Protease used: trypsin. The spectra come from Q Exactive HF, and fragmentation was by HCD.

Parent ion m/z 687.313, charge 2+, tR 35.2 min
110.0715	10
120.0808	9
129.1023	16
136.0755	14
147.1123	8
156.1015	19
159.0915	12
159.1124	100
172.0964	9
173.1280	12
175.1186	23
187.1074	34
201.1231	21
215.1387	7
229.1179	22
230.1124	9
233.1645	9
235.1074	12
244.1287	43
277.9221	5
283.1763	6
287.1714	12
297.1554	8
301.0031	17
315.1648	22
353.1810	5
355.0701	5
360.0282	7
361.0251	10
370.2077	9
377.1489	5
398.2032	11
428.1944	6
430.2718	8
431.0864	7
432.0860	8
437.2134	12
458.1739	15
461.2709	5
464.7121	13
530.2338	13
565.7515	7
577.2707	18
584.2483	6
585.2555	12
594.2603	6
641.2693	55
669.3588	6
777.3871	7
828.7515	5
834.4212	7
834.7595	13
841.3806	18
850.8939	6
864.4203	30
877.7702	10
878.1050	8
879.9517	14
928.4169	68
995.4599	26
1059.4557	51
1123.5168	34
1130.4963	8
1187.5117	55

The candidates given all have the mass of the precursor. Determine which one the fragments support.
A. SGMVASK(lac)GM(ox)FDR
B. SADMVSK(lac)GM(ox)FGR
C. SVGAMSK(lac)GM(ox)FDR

Option C, SVGAMSK(lac)GM(ox)FDR. Matched b and y ions: 7 for A, 1 for B and 16 for C.

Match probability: 90%
Fragment assignments: 175.12 -> y1, 437.21 -> y3, 584.25 -> y4, 641.27 -> y5, 841.38 -> y6, 928.42 -> y7, 464.71 -> y7²⁺, 1059.46 -> y8, 530.23 -> y8²⁺, 1130.50 -> y9, 565.75 -> y9²⁺, 1187.51 -> y10, 594.26 -> y10²⁺, 187.11 -> b2, 244.13 -> b3, 315.16 -> b4, 577.27 -> y5-CH4SO, 777.39 -> y6-CH4SO, 864.42 -> y7-CH4SO, 995.46 -> y8-CH4SO, 1123.52 -> y10-CH4SO, 585.26 -> y10-H2O²⁺, 297.16 -> b4-H2O, 428.19 -> b5-H2O, 159.11 -> a2, 287.17 -> a4, 120.08 -> F immonium